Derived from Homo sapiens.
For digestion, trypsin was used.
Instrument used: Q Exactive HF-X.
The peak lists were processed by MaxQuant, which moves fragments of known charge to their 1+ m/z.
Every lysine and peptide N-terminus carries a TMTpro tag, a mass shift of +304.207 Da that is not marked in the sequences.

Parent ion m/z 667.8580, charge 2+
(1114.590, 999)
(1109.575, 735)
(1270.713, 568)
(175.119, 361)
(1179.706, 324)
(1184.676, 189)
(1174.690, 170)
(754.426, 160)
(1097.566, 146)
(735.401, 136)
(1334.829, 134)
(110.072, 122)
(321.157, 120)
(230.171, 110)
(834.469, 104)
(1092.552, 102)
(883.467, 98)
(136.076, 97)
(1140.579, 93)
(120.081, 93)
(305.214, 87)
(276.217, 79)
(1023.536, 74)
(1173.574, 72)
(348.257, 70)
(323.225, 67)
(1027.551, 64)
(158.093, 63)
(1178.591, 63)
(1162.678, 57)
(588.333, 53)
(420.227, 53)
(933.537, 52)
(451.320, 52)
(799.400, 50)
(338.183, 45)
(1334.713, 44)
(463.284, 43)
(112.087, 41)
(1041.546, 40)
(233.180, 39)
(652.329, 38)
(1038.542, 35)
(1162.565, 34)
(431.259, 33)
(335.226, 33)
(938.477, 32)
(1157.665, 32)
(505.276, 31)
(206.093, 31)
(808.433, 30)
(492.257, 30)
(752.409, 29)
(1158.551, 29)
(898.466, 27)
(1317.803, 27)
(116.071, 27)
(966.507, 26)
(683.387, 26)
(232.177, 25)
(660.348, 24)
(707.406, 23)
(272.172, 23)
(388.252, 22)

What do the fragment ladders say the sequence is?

Precursor neutral mass is 1333.701 Da (m/z 667.8580, charge state 2+).

Stepping through the y ions from the C-terminus, beginning from water plus a proton (19.018):
y1 175.119: +156.101 = R
y2 338.183: +163.064 = Y
y ion 683.387: +345.204 = an unresolved gap
y ion 754.426: +71.039 = A
y ion 883.467: +129.041 = E
Taking the last y ion from MH+ leaves 451.24 = M(+15.99) with the terminal +304.21

Start at 1.007 (a proton) and follow the b series from the N-terminus:
b ion 652.329: +651.322 = an unresolved gap
b ion 799.400: +147.071 = F
b ion 898.466: +99.066 = V
The gap from the last b ion to the whole peptide (MH+, less water) is 418.23, which corresponds to an unresolved gap

Joining the ladders at b 898.466 and y 338.183: 99.07 = V

It matches M(ox)EAFVVYR, which is 1333.702 Da by calculation.

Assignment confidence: 99%
Peak assignments: 175.119 -> y1; 754.426 -> y6; 735.401 -> b4-CH4SO; 321.157 -> y2-NH3; 834.469 -> b5-CH4SO; 883.467 -> y7; 136.076 -> immonium Y; 120.081 -> immonium F; 305.214 -> intact tag; 158.093 -> y1-NH3; 588.333 -> b3-CH4SO; 420.227 -> y3-NH3; 933.537 -> b6-CH4SO; 799.400 -> b4; 338.183 -> y2; 1334.713 -> precursor; 112.087 -> immonium R-NH3; 652.329 -> b3; 898.466 -> b5; 683.387 -> y5